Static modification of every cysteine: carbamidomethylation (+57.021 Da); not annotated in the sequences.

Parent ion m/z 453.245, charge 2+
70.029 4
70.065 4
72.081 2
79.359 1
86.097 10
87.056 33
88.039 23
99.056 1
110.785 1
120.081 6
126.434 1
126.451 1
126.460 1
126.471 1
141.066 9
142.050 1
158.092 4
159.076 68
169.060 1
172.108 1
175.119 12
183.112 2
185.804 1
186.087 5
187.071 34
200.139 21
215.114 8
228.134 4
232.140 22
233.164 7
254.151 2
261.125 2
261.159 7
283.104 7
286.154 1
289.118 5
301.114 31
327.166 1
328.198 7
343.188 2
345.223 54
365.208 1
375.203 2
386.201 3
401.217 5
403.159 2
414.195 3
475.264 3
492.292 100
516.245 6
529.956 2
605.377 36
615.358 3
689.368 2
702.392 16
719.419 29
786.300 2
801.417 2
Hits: {"DANLFLGR": 0.99}
Modified residues: none
Formula: C40H64N12O12
Calculated monoisotopic mass: 904.4767 Da
Share of listed intensity explained: 89%
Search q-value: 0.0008
From protein: 5-oxoprolinase (SMACR_03136, A0A8S8ZXX1)
Protein positions: 424-431
Organism: Sordaria macrospora
Measured neutral mass: 904.475 Da
Fragment ions:
70.029 4 unassigned
70.065 4 unassigned
72.081 2 unassigned
79.359 1 unassigned
86.097 10 immonium L/I
87.056 33 immonium N
88.039 23 a1+
99.056 1 unassigned
110.785 1 unassigned
120.081 6 immonium F
126.434 1 unassigned
126.451 1 unassigned
126.460 1 unassigned
126.471 1 unassigned
141.066 9 unassigned
142.050 1 unassigned
158.092 4 y1-NH3+
159.076 68 a2+
169.060 1 b2-H2O+
172.108 1 unassigned
175.119 12 y1+
183.112 2 unassigned
185.804 1 unassigned
186.087 5 internal AN
187.071 34 b2+
200.139 21 internal NL-CO
215.114 8 y2-NH3+
228.134 4 internal NL
232.140 22 y2+
233.164 7 internal LF-CO
254.151 2 unassigned
261.125 2 unassigned
261.159 7 internal LF
283.104 7 b3-H2O+
286.154 1 unassigned
289.118 5 unassigned
301.114 31 b3+
327.166 1 unassigned
328.198 7 y3-NH3+
343.188 2 unassigned
345.223 54 y3+
365.208 1 unassigned
375.203 2 internal NLF
386.201 3 a4+
401.217 5 unassigned
403.159 2 unassigned
414.195 3 b4+
475.264 3 y4-NH3+
492.292 100 y4+
516.245 6 unassigned
529.956 2 unassigned
605.377 36 y5+
615.358 3 unassigned
689.368 2 unassigned
702.392 16 y6-NH3+
719.419 29 y6+
786.300 2 unassigned
801.417 2 unassigned

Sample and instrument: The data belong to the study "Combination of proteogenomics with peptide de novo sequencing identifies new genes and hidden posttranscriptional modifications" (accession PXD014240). Taxon: Sordaria macrospora. Conditions of this sample: strain: R19027 (wild type); genotype: wild type; genome: PRJNA391581; material: mycelium; time: 7 days; medium: BMM liquid medium; method: trypsin digestion, pH 8. Peptides were generated by digestion with trypsin.